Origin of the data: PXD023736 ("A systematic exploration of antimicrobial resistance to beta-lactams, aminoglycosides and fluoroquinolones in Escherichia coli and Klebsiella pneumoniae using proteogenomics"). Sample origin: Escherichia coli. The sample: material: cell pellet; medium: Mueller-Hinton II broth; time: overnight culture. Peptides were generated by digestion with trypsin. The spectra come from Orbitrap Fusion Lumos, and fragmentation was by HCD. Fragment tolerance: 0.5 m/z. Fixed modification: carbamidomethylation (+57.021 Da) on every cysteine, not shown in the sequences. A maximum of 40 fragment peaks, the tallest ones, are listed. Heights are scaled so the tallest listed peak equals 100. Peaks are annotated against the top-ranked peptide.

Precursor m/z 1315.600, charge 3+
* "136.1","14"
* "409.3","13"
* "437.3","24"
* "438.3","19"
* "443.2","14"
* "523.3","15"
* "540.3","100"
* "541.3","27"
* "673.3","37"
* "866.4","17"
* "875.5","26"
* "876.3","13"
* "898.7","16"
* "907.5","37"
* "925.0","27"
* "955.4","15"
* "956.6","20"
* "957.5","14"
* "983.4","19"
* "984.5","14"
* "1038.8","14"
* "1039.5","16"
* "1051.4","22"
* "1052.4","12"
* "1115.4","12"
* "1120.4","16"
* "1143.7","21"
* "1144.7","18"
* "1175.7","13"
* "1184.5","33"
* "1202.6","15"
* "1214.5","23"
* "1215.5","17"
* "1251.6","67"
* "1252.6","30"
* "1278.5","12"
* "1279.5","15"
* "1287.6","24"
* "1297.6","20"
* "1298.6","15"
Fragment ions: 443.2 -> y4; 540.3 -> y5; 1115.4 -> y10; 1278.5 -> y11; 673.3 -> b6; 983.4 -> b8; 1120.4 -> b9; 907.5 -> b15^2; 1184.5 -> b20^2; 523.3 -> y5-NH3; 1175.7 -> b20-H2O^2; 955.4 -> a8; 136.1 -> imm. Y; 541.3 -> y5 M+1; 984.5 -> b8 M+1
Best candidate: TREGNDFYHEM(ox)TDSNVIDKVSLVYGQM(ox)NEPPGNR
Match confidence: fairly confident
Other contenders: none in contention
Share of listed intensity explained: 42%
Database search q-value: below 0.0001
Protein's organism: Escherichia coli
Precursor neutral mass: 3943.778 Da
Order taken from the database: T1-D6, F7-Y8, E10-N15, V16-V20, S21-V23, G25-E29, P31-R34